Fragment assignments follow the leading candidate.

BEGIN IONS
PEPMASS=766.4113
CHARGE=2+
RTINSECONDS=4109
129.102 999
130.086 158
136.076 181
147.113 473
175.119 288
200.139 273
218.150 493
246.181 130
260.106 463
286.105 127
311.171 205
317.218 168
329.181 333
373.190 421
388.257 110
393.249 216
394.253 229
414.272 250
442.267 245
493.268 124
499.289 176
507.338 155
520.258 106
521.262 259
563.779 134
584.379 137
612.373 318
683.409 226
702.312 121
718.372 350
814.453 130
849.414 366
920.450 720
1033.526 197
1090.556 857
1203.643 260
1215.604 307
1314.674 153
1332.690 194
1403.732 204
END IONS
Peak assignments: y1-H2O 129.102; y1-NH3 130.086; y1 147.113; b2 200.139; y2 218.150; int(AMG) 260.106; b3-H2O 311.171; y3 317.218; b3 329.181; int(GIAM) 373.190; y4 388.257; a4 414.272; b4 442.267; b5 499.289; b12-H2O 2+ 563.779; a6 584.379; b6 612.373; b7 683.409; y8 718.372; b8 814.453; y9 849.414; y10 920.450; y11 1033.526; y12 1090.556; y13 1203.643; b13 1215.604; b14 1314.674; y14 1332.690; y15 1403.732
What it could be:
- KAEIGIAMGS[Formyl]GTAVAK (0.55)
- KAEIGIAMGSGT[Formyl]AVAK (0.30)
The fragments leave the site open.

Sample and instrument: The sample is from Mus musculus. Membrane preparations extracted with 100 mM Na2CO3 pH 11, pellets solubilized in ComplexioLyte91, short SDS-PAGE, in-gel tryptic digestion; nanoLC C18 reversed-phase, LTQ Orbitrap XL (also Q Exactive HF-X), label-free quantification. Experimental condition: genotype: wild type; material: skeletal muscle; extract: integral membrane fraction (carbonate-extracted); time: adult. The proteins underwent trypsin digestion.